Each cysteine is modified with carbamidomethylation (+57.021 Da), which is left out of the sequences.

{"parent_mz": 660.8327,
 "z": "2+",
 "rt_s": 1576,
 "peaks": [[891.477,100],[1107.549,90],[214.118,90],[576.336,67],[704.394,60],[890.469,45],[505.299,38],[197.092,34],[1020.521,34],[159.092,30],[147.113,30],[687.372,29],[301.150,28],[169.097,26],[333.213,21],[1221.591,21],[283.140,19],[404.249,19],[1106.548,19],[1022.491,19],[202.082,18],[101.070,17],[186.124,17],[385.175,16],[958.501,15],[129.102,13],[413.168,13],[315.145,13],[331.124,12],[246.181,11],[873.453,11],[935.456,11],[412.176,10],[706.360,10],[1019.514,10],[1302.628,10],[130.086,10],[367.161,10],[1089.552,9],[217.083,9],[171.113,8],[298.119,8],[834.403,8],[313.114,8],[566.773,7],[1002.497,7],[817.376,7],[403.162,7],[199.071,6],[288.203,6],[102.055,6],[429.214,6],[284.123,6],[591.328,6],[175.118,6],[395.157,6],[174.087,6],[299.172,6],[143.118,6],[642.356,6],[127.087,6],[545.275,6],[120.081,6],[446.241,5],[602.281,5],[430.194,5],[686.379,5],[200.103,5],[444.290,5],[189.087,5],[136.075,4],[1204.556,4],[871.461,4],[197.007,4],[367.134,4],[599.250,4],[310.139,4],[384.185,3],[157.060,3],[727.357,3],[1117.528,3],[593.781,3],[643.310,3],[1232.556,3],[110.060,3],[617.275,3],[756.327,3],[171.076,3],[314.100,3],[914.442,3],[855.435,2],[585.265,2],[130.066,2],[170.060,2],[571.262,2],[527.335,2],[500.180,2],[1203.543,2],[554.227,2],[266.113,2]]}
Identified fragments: {"y(1) +R": 175.12, "y(2) +L": 288.20, "y(4) +GV": 444.29, "y(5) +M(ox)": 591.33, "y(6) +D": 706.36, "y(7) +Q": 834.40, "y(8) +T": 935.46, "y(9) +S": 1022.49, "y(11) +AQ": 1221.59, "b(2) +VA": 171.11, "b(3) +Q": 299.17, "y(6)-CH4SO": 642.36, "y(7)-NH3": 817.38, "y(8)-CH4SO": 871.46, "y(10)-H2O++": 566.77, "y(11)-NH3": 1204.56, "a(2)": 143.12, "imm(Q)": 101.07}
Candidate sequences:
1. VAQSTQDM(ox)GVLR	high
Mods: oxidation on M8
Matched intensity: 12%
Cleavages seen: 10 of 11
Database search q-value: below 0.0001
Taxon: Sordaria macrospora
Measured neutral mass: 1319.651 Da
Order not fixed by the main ion series: G9-V10
Likely co-fragmented peptide: VNSEWQATASVK, 2+, precursor 660.33. Ions: y(1) 147.11, b(2) 214.12, y(2) 246.18, b(3) 301.15, y(3) 333.21, y(4) 404.25, b(4) 430.19, y(5) 505.30, y(6) 576.34, y(7) 704.39, y(8) 890.47, y(9) 1019.51, y(10) 1106.55

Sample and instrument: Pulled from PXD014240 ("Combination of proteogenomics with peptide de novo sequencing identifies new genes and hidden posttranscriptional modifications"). The sample was obtained from Sordaria macrospora. Proteolysis was carried out with trypsin.